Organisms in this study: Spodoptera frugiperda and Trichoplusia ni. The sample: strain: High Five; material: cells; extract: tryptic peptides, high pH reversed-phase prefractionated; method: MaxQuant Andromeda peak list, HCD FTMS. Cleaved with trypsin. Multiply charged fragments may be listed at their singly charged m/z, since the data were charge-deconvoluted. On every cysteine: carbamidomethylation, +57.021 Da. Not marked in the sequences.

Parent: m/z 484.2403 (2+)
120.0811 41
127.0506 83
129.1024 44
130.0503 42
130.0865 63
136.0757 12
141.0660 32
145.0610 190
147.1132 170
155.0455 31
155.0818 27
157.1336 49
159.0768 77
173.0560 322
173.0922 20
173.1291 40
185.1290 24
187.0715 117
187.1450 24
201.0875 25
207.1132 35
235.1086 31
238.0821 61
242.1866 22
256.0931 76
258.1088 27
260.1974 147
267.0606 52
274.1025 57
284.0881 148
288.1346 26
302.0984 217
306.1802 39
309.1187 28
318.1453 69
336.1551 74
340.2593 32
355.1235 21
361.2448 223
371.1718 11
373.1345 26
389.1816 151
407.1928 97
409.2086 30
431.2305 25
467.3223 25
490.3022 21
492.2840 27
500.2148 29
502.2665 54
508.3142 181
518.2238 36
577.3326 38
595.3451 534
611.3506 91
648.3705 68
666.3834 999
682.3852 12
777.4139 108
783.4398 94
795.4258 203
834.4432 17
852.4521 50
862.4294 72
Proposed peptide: DGEASFTIK
Match probability: 0.99
Precursor mass error: +0.2 ppm; Explained intensity: 78%; Bonds covered: 8 of 8; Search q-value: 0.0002; Source protein: Cytoplasmic FMR1-interacting protein (LOC113509040, A0A7E5X5P1); Location: 536-544; Species: Trichoplusia ni; Order taken from the database: none
Peak annotations: 147.1132 -> y1, 260.1974 -> y2, 361.2448 -> y3, 508.3142 -> y4, 595.3451 -> y5, 666.3834 -> y6, 795.4258 -> y7, 852.4521 -> y8, 173.0560 -> b2, 302.0984 -> b3, 373.1345 -> b4, 129.1024 -> y1-H2O, 130.0865 -> y1-NH3, 242.1866 -> y2-H2O, 490.3022 -> y4-H2O, 577.3326 -> y5-H2O, 648.3705 -> y6-H2O, 777.4139 -> y7-H2O, 834.4432 -> y8-H2O, 155.0455 -> b2-H2O, 284.0881 -> b3-H2O, 355.1235 -> b4-H2O, 145.0610 -> a2, 274.1025 -> a3, 141.0660 -> internal-AS-H2O, 159.0768 -> internal-AS, 173.0922 -> internal-EA-CO, 187.0715 -> internal-GE, 201.0875 -> internal-EA, 207.1132 -> internal-SF-CO, 235.1086 -> internal-SF, 258.1088 -> internal-GEA, 318.1453 -> internal-SFT-H2O, 336.1551 -> internal-SFT, 407.1928 -> internal-ASFT, 120.0811 -> F immonium